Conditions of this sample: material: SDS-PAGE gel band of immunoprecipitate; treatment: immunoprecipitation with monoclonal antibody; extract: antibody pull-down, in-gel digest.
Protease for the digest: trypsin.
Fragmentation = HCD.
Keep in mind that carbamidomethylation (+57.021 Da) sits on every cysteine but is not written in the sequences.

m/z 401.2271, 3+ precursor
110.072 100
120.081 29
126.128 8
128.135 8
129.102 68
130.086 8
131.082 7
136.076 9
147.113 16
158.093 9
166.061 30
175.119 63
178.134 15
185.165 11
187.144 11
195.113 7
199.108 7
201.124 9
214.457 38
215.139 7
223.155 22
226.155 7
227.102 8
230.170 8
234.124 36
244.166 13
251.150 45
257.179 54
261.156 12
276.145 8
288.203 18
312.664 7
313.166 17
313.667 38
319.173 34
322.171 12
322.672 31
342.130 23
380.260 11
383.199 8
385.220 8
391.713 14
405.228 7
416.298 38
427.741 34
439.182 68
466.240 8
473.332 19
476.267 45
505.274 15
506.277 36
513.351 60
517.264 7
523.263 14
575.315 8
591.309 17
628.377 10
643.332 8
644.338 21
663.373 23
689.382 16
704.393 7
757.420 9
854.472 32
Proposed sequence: LHPPEDPKLR
Confidence: very strong, 99%
Calculated monoisotopic mass: 1200.6615 Da
Precursor error: -1.7 ppm
Bonds covered: 8 of 9
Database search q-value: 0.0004
Protein's organism: Homo sapiens
Neutral mass: 1200.659 Da
Residues the ladder does not order: L1-H2
Peaks accounted for:
- 110.072: imm H
- 158.093: y1-NH3
- 175.119: y1
- 223.155: a2
- 251.150: b2
- 257.179: y4^2+
- 288.203: y2
- 342.130: int(PED)
- 416.298: y3
- 427.741: y7^2+
- 439.182: int(PPED)
- 476.267: y8^2+
- 505.274: b9-H2O^2+
- 513.351: y4
- 628.377: y5
- 757.420: y6
- 854.472: y7